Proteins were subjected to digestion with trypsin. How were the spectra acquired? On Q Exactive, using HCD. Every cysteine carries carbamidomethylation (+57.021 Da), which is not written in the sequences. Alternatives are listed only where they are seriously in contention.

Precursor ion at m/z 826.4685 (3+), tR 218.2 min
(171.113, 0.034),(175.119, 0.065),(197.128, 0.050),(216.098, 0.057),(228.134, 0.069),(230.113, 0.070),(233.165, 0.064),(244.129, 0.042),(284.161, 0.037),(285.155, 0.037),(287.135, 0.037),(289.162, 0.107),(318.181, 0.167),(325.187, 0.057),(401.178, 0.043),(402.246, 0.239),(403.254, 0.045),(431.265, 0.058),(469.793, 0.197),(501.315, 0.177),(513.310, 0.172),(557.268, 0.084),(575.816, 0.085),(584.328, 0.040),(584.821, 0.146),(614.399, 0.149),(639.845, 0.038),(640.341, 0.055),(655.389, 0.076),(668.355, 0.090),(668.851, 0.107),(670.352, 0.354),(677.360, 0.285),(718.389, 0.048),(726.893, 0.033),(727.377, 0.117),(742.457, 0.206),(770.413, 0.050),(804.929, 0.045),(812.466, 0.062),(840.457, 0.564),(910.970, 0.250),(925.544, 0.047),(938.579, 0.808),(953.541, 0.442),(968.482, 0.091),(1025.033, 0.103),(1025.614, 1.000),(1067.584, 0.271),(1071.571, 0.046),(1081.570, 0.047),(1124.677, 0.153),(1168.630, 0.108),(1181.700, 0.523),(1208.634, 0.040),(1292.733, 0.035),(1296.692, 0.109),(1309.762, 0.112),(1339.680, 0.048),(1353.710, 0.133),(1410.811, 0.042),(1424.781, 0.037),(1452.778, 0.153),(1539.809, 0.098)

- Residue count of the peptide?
  23 residues long.

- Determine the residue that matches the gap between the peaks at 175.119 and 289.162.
  The two peaks differ by 114.043; this matches asparagine (N), residue mass 114.043.

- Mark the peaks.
  m/z 1025.614: y9
m/z 938.579: y8
m/z 840.457: b8
m/z 1181.700: y11
m/z 953.541: b9
m/z 670.352: b6
m/z 677.360: b13++
m/z 1067.584: b10
m/z 402.246: y3
m/z 742.457: y6
m/z 469.793: y8++
m/z 501.315: y4
m/z 513.310: y9++
m/z 1452.778: b14
m/z 1124.677: y10
m/z 614.399: y5
m/z 584.821: b11++
m/z 1353.710: b13
m/z 727.377: b7
m/z 1309.762: y12
m/z 1296.692: b12
m/z 1168.630: b11
m/z 289.162: y2
m/z 668.851: b13-NH3++
m/z 1539.809: b15
m/z 668.355: b13-H2O++
m/z 575.816: b11-H2O++
m/z 557.268: b5
m/z 655.389: y12++
m/z 230.113: int. TQ
m/z 228.134: int. LN
m/z 175.119: y1
m/z 812.466: a8
m/z 216.098: int. NT
m/z 325.187: int. PVQ
m/z 640.341: b12-NH3++
m/z 197.128: int. PV
m/z 770.413: b15++
m/z 925.544: a9
m/z 401.178: int. NTQG
m/z 1410.811: y13
m/z 244.129: int. GVS
m/z 639.845: b12-H2O++
m/z 1424.781: a14
m/z 287.135: int. TQG
m/z 285.155: int. QGV
m/z 284.161: int. VSP
m/z 1292.733: y12-NH3
m/z 171.113: int. IG
m/z 726.893: b14++

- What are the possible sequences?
  DADRVIGLLNTQGVSPVQLVLNR
Conf.: secure, 99%
Runners-up: none found

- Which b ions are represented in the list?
  b5, b6, b7, b8, b9, b10, b11, b12, b13, b14 and b15.

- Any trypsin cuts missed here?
  1 found, after R4.

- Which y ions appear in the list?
  y1, y2, y3, y4, y5, y6, y8, y9, y10, y11, y12 and y13.